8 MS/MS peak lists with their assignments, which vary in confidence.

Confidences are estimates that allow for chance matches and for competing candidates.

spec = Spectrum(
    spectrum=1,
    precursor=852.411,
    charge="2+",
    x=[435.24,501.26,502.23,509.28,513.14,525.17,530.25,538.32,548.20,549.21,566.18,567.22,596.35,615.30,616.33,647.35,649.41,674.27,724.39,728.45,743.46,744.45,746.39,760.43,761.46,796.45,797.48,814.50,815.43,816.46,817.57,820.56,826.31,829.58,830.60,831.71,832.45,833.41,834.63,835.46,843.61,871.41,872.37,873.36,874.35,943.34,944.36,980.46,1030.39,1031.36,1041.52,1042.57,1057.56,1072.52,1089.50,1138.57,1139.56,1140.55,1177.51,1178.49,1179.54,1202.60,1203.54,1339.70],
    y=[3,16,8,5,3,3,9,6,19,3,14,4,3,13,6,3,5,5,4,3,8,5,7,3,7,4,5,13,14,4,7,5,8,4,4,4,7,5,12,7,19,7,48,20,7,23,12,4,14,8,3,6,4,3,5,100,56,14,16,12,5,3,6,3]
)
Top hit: M[Oxidation]SMSLPGLFQATNYK 90%
Share of listed intensity explained: 40% | Bonds covered: 6 of 14
Ions assigned: 1138.57 [y10], 1139.56 [y10 isotope], 548.20 [b5-18], 843.61 [prec-18^2], 566.18 [b5], 815.43 [b8-18], 871.41 [y7], 538.32 [a5], 816.46 [b8-18 isotope], 567.22 [b5 isotope], 724.39 [y6], 980.46 [b9], 435.24 [b4-18], 549.21 [b5-18 isotope], 596.35 [y5], 525.17 [y4], 1041.52 [y9]

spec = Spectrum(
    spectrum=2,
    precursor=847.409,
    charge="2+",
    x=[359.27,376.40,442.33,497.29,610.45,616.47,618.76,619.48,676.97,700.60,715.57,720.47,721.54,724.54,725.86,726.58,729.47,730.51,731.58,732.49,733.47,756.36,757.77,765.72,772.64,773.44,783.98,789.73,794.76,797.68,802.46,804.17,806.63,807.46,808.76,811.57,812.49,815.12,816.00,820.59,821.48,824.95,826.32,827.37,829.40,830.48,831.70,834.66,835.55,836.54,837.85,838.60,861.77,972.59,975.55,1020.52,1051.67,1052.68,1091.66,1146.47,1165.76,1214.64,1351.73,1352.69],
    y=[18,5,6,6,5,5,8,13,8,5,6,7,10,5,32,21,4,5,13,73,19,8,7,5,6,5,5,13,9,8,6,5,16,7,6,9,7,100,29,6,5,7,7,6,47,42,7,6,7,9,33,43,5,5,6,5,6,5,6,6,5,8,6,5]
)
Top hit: DILDANSKDIEM[Oxidation]ANK with an M+1 precursor 98%
Share of listed intensity explained: 13% | Bonds covered: 8 of 14
Ions assigned: 837.85 [prec-18^2], 789.73 [y14^2], 721.54 [y6], 836.54 [y7], 1214.64 [b11], 1051.67 [y9], 1351.73 [y12], 972.59 [b9], 1352.69 [y12 isotope], 1165.76 [y10], 729.47 [b7]

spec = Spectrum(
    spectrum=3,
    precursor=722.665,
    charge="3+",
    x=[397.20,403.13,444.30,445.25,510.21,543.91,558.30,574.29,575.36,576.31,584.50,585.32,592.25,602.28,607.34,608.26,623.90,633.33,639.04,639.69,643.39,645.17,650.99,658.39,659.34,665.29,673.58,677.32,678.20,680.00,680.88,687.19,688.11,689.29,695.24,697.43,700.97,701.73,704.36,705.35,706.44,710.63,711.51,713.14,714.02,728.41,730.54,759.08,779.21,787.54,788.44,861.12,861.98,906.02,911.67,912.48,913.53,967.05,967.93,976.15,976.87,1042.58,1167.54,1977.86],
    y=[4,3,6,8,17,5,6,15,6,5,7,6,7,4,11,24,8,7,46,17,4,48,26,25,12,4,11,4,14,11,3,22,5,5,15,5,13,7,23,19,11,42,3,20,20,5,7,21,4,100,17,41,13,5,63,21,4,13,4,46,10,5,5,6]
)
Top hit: DVETM[Oxidation]GGSSQASVEGTTHTVR with an M+1 precursor 99%
Share of listed intensity explained: 48% | Bonds covered: 10 of 20
Ions assigned: 787.54 [y16^2], 911.67 [y18^2], 645.17 [y19-18^3], 976.15 [y19^2], 861.12 [y17^2], 650.99 [y19^3], 608.26 [y18^3], 687.19 [y13^2], 759.08 [y15^2], 574.29 [b5-18 or y17^3], 967.05 [y19-18^2], 445.25 [b4], 730.54 [y14^2], 592.25 [b5], 633.33 [b13^2], 697.43 [y6-17], 543.91 [y10^2], 643.39 [y12^2], 397.20 [b8^2]

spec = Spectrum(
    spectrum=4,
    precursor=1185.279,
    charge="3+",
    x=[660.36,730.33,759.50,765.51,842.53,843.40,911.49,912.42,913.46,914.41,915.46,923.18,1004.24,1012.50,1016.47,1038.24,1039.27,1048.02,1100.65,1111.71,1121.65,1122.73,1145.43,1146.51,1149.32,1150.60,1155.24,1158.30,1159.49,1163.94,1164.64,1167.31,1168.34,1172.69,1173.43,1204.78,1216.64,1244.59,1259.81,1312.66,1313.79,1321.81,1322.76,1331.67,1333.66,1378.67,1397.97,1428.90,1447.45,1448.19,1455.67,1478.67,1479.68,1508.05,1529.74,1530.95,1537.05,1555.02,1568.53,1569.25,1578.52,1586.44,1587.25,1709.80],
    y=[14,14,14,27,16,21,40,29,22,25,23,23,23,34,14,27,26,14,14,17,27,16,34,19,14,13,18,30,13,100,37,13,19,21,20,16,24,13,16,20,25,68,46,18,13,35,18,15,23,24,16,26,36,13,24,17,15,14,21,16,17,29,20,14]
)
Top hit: GPVKTDTVLPIHAEAPAFTEM[Oxidation]SVEQEVLETGIK with an M+1 precursor 99%
Share of listed intensity explained: 47% | Bonds covered: 15 of 32
Ions assigned: 1321.81 [y24^2], 911.49 [b9], 1378.67 [y25^2], 1012.50 [y18^2], 1145.43 [y10], 1586.44 [y29^2], 912.42 [b9 isotope], 1121.65 [b11], 765.51 [b15^2], 1038.24 [b20^2], 1478.67 [y13], 1529.74 [b15], 1216.64 [y22^2], 1447.45 [b27^2], 923.18 [b18^2], 1568.53 [b29^2], 1312.66 [b13-17 or y24-18^2], 1146.51 [y10 isotope], 1155.24 [b22^2], 1397.97 [b26^2], 1331.67 [y12], 1111.71 [b21^2], 1122.73 [b11 isotope], 1204.78 [b23^2], 759.50 [y7], 660.36 [y6], 1016.47 [y9], 1048.02 [y19^2], 1244.59 [y11]

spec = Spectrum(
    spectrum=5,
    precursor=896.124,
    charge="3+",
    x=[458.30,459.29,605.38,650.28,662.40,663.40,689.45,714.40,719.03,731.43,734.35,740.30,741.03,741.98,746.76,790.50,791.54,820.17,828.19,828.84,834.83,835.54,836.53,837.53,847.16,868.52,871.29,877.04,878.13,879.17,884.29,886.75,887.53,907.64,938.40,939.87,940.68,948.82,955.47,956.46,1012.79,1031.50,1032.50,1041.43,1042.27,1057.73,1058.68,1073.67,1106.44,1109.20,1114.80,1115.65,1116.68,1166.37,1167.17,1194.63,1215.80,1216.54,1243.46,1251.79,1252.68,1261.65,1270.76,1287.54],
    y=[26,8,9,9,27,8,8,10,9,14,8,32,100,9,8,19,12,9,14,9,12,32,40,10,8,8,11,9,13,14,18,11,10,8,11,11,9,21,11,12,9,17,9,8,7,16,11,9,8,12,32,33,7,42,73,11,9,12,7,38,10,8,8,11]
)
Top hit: IAAVN[Deamidated]ADEHQSLGGQYQIQGFPTIK 75% or IAAVNADEHQ[Deamidated]SLGGQYQIQGFPTIK 10% or IAAVNADEHQSLGGQ[Deamidated]YQIQGFPTIK 5%
Too few site-determining ions to place the modification firmly.
Ions assigned, assuming the first: 1166.37 [y21^2], 1251.79 [y23^2], 1114.80 [b21^2], 662.40 [y6], 458.30 [y4], 948.82 [b18^2], 790.50 [y7], 1031.50 [y9], 1216.54 [y22^2], 791.54 [y7 isotope], 1109.20 [y20^2], 1287.54 [y24^2], 1194.63 [y10], 605.38 [y5], 1032.50 [y9 isotope], 1073.67 [y19^2], 719.03 [y13^2], 1261.65 [b24-18^2], 663.40 [y6 isotope], 1041.43 [b20^2], 1270.76 [b24^2], 746.76 [b15^2], 459.29 [y4 isotope]

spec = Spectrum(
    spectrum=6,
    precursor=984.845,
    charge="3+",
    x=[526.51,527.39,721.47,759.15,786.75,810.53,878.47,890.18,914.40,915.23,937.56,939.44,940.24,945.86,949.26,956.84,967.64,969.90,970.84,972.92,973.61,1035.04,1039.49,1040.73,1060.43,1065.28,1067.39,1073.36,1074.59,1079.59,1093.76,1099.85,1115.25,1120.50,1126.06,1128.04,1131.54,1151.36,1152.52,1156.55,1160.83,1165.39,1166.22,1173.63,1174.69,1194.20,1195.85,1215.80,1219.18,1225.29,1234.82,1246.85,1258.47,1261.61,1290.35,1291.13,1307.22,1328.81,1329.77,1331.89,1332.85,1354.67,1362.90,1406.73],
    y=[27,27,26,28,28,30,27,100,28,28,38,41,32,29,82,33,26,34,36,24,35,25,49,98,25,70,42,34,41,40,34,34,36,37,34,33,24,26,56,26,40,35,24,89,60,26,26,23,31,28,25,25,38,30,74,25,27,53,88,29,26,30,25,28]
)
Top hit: LGNVVLYTDVVPSTMPLLDGLMYSEPK with an M+1 precursor 90%
Share of listed intensity explained: 28% | Bonds covered: 10 of 26
Ions assigned: 890.18 [y16^2], 1173.63 [b11], 1290.35 [b24^2], 1174.69 [b11 isotope], 1152.52 [y10], 1039.49 [y9], 1074.59 [b10], 939.44 [y17^2], 1165.39 [b22^2], 1099.85 [b21^2], 956.84 [b18^2], 1354.67 [b25^2], 1246.85 [b23^2], 1362.90 [y12]

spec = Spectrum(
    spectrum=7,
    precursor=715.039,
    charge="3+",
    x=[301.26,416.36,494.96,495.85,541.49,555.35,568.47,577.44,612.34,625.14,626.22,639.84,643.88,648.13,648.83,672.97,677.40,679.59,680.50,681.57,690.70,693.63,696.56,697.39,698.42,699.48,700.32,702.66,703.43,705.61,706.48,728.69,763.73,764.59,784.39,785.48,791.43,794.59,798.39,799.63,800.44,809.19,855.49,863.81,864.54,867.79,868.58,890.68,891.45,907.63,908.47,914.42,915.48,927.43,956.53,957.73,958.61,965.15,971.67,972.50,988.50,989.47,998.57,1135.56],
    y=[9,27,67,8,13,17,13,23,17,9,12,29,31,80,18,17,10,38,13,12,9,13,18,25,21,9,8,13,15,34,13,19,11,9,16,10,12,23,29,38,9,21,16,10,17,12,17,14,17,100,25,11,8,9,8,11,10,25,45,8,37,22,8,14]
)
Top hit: TGGISEAM[Oxidation]KPNIEWGPALVR with an M+1 precursor 99%
Share of listed intensity explained: 34% | Bonds covered: 10 of 19
Ions assigned: 907.63 [y16^2], 494.96 [b10^2], 799.63 [y14^2], 988.50 [b10], 798.39 [y7], 416.36 [b5], 794.59 [b15^2], 989.47 [b10 isotope], 891.45 [b9], 555.35 [y5], 612.34 [y6], 672.97 [b13^2], 626.22 [y11^2], 927.43 [y8], 690.70 [y12^2]

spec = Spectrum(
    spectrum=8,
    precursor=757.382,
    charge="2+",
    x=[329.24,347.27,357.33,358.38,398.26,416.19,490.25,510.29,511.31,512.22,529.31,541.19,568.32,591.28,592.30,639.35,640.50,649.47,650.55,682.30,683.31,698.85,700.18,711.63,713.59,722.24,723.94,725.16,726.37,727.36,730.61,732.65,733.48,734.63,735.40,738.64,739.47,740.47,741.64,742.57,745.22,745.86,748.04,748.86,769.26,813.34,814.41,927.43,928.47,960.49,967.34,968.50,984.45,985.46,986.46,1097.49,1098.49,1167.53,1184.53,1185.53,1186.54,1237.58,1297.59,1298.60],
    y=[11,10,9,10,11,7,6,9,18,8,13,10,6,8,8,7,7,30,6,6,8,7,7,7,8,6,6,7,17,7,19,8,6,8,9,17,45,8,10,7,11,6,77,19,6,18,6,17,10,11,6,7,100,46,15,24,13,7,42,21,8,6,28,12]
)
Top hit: SQLSLGNSSEYSLK with an M+1 precursor 99%
Share of listed intensity explained: 64% | Bonds covered: 11 of 13
Ions assigned: 984.45 [y9], 748.04 [prec-18^2], 985.46 [y9 isotope], 1184.53 [y11], 649.47 [y12^2], 1297.59 [y12], 1097.49 [y10], 1185.53 [y11 isotope], 511.31 [b5-18], 813.34 [y7], 726.37 [y6], 927.43 [y8], 529.31 [b5], 1098.49 [y10 isotope], 1298.60 [y12 isotope], 398.26 [b4-18 or y7-18^2], 329.24 [b3 or y3-18], 347.27 [y3], 928.47 [y8 isotope], 510.29 [y4], 683.31 [b7-17], 713.59 [y13^2], 727.36 [y6 isotope], 416.19 [b4], 1167.53 [y11-17], 639.35 [y5], 682.30 [b7-18], 814.41 [y7 isotope], 967.34 [y9-17], 568.32 [b6-18]

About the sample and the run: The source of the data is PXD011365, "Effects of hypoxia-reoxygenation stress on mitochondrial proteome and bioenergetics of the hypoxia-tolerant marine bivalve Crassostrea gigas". The biological material was derived from Magallana gigas. The sample was digested using trypsin. Low-resolution MS/MS; allow 0.5 m/z on fragment masses.